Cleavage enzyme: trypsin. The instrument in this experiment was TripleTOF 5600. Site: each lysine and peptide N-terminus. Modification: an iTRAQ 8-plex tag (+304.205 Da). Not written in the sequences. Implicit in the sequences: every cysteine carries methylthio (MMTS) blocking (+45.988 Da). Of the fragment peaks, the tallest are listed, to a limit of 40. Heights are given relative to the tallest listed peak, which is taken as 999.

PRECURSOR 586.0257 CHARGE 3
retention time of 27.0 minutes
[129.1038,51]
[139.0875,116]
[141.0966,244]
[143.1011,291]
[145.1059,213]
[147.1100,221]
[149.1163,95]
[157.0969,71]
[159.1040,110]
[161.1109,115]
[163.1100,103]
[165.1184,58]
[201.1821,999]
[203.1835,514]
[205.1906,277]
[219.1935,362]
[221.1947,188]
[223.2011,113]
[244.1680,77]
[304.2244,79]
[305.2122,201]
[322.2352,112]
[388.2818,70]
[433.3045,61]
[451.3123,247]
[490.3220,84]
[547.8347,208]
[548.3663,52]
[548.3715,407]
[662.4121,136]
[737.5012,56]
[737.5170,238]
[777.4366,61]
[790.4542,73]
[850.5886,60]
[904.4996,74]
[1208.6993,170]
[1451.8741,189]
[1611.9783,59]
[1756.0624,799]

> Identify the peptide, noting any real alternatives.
{"KLEDNPK": "very high"}

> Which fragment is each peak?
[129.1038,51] [unassigned]
[139.0875,116] [unassigned]
[141.0966,244] [unassigned]
[143.1011,291] [unassigned]
[145.1059,213] [unassigned]
[147.1100,221] [unassigned]
[149.1163,95] [unassigned]
[157.0969,71] [unassigned]
[159.1040,110] [unassigned]
[161.1109,115] [unassigned]
[163.1100,103] [unassigned]
[165.1184,58] [unassigned]
[201.1821,999] [unassigned]
[203.1835,514] [unassigned]
[205.1906,277] [unassigned]
[219.1935,362] [unassigned]
[221.1947,188] [unassigned]
[223.2011,113] [unassigned]
[244.1680,77] [unassigned]
[304.2244,79] [unassigned]
[305.2122,201] [intact tag]
[322.2352,112] [unassigned]
[388.2818,70] [unassigned]
[433.3045,61] [y1-H2O]
[451.3123,247] [y1]
[490.3220,84] [b3++]
[547.8347,208] [b4++]
[548.3663,52] [unassigned]
[548.3715,407] [y2]
[662.4121,136] [y3]
[737.5012,56] [unassigned]
[737.5170,238] [b1]
[777.4366,61] [y4]
[790.4542,73] [unassigned]
[850.5886,60] [b2]
[904.4996,74] [unassigned]
[1208.6993,170] [b5]
[1451.8741,189] [unassigned]
[1611.9783,59] [unassigned]
[1756.0624,799] [precursor]

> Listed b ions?
b1, b2, b3, b4 and b5.

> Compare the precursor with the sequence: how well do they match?
The calculated m/z equals 586.0292; accordingly, the error equals -6.0 ppm.

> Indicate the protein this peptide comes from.
Elongation factor 1-alpha 2 (EEF1A2, Q05639), residues 386 to 392.

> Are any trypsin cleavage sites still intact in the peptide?
1 found, after K1.